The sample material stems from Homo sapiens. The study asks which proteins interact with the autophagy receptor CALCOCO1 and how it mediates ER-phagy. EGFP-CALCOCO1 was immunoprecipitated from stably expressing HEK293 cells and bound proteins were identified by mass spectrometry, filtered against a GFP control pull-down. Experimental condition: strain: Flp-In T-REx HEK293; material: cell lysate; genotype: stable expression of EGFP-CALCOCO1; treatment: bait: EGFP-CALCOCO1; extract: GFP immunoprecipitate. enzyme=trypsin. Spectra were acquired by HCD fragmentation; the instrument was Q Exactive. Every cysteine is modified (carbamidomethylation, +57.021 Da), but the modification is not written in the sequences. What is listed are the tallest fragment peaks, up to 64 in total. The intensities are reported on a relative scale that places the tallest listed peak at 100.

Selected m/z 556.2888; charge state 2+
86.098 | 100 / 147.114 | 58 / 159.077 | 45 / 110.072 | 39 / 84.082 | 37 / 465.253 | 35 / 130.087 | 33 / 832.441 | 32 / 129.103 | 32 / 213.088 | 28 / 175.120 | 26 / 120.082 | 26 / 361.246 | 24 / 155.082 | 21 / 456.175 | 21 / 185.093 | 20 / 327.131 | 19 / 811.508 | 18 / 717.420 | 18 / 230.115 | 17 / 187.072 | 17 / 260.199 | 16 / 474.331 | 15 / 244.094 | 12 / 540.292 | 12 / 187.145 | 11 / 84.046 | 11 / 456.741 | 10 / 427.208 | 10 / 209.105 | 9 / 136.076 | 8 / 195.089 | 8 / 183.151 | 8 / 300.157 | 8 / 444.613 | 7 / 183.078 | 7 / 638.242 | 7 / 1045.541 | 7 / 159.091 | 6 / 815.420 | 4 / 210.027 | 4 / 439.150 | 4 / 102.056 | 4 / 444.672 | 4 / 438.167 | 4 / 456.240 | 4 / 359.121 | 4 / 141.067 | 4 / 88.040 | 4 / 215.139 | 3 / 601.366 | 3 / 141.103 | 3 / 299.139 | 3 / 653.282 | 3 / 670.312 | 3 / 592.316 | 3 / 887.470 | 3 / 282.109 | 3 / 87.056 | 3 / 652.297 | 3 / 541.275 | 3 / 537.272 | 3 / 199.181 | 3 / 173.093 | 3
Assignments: 84.046 -> a1, 84.082 -> immonium K-NH3, 86.098 -> immonium L/I, 87.056 -> immonium N, 88.040 -> immonium D, 102.056 -> immonium E, 129.103 -> y1-H2O, 130.087 -> y1-NH3, 147.114 -> y1, 155.082 -> a2, 183.078 -> b2, 185.093 -> internal PD-CO, 187.145 -> internal IT-CO, 213.088 -> internal PD, 215.139 -> internal IT, 244.094 -> internal NE, 260.199 -> y2, 327.131 -> internal PDN, 359.121 -> internal DNE, 361.246 -> y3, 456.175 -> internal PDNE, 456.240 -> y8-H2O²⁺, 456.741 -> y8-NH3²⁺, 465.253 -> y8²⁺, 474.331 -> y4, 638.242 -> b6, 670.312 -> internal PDNEIT, 717.420 -> y6, 815.420 -> y7-NH3, 832.441 -> y7
Call: (pyro)-QAPDNEITIK
Est. probability: 0.99
Modified residues: cyclisation to pyroglutamate on the N-terminus; Calculated monoisotopic mass: 1110.5557 Da; Mass error: +6.6 ppm; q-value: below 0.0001; Protein match: Cell growth-regulating nucleolar protein (LYAR, Q9NX58); Species: Homo sapiens; Measured neutral mass: 1110.563 Da; Order not fixed by the main ion series: Q1-A2, N5-E6